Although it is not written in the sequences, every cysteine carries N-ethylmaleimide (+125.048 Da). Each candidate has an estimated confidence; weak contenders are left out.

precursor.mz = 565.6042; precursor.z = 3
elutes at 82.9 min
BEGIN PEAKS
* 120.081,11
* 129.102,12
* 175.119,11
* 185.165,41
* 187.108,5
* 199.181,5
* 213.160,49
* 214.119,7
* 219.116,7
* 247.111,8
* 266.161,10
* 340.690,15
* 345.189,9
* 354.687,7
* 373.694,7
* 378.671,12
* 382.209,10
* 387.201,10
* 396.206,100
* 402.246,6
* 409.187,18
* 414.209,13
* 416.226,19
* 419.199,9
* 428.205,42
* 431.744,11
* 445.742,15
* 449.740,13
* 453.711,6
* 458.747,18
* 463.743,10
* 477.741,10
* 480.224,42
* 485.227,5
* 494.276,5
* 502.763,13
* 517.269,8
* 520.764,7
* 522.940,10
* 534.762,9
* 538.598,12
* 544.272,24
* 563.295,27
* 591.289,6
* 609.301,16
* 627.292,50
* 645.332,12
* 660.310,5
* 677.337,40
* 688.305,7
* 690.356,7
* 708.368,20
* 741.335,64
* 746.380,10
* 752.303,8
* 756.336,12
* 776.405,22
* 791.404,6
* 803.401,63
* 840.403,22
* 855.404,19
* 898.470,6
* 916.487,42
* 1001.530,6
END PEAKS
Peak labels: y1 at 175.119; y3 at 409.187; y4 at 480.224; y5 at 627.292; y6 at 741.335; y7 at 840.403; b2 at 266.161; b4 at 494.276; b5 at 609.301; b6 at 708.368; b6++ at 354.687; b7 at 855.404; b7++ at 428.205; b8++ at 477.741; b9++ at 534.762; y3-CH4SO at 345.189; y4-CH4SO at 416.226; y5-CH4SO at 563.295; y6-CH4SO at 677.337; y7-CH4SO at 776.405; b5-H2O at 591.289; b6-H2O at 690.356; b7-CH4SO at 791.404; b7-H2O++ at 419.199; precursor-CH4SO+++ at 544.272; imm(F) at 120.081
Likeliest peptide: HKEVDVM[Oxidation]VNFASM[Oxidation]R, near certain, 99%
PTMs: oxidation on M7 and oxidation on M13
Molecular formula: C71H115N21O23S2
Calculated mass: 1693.7916 Da
Error: -0.5 ppm
Explained intensity: 46%
Bond coverage: 10 of 13
Measured neutral mass: 1693.791 Da
Residues whose order the peaks leave open: H1-K2, E3-V4, S12-M13

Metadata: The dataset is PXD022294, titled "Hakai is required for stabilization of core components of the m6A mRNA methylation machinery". Sample from Drosophila melanogaster. The sample: strain: S2R+; material: cells; genotype: control knockdown (lacZ dsRNA). Peptides were generated by digestion with trypsin. Measured on Q Exactive Plus (HCD).